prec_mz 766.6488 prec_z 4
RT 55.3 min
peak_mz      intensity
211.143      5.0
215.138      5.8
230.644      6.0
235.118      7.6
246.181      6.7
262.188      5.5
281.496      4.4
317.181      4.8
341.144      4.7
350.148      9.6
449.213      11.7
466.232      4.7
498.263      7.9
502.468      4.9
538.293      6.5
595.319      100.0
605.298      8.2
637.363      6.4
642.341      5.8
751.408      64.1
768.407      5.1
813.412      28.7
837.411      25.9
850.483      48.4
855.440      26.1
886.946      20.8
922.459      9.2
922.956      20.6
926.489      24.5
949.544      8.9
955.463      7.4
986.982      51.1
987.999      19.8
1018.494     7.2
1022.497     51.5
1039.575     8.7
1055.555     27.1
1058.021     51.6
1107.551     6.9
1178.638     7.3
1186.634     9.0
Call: LTTAEIEHALVQHDDVAEAAVVGVPHDVK 0.90
Calculated monoisotopic mass: 3062.5673 Da; Cleavages seen: 13 of 28; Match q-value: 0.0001; Taxon: Toxoplasma gondii; Order not shown by the fragments: L1-T2, T3-V11, Q12-D15, G23-V24, H26-D27, V28-K29
Peak annotations: b2 = 215.138; int. PH = 235.118; y2 = 246.181; y9(3+) = 317.181; int. PHD = 350.148; int. VPHD = 449.213; y4 = 498.263; y5 = 595.319; y7 = 751.408; b15(2+) = 837.411; y8 = 850.483; b16(2+) = 886.946; b17(2+) = 922.459; y9 = 949.544; b18(2+) = 986.982; b19(2+) = 1022.497; b20(2+) = 1058.021; b21(2+) = 1107.551; b11 = 1178.638

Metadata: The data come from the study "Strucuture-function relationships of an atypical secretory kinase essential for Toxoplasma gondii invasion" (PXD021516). Sample organism: Toxoplasma gondii GT1. Toxoplasma gondii tachyzoites with the rhoptry kinase RON13 knocked down were compared with parental parasites. RON4 was immunoprecipitated and analysed by mass spectrometry to study the RON complex. The study aims to show how RON13 affects phosphorylation and invasion. Cleavage enzyme: trypsin. Spectrometer: Q Exactive Plus.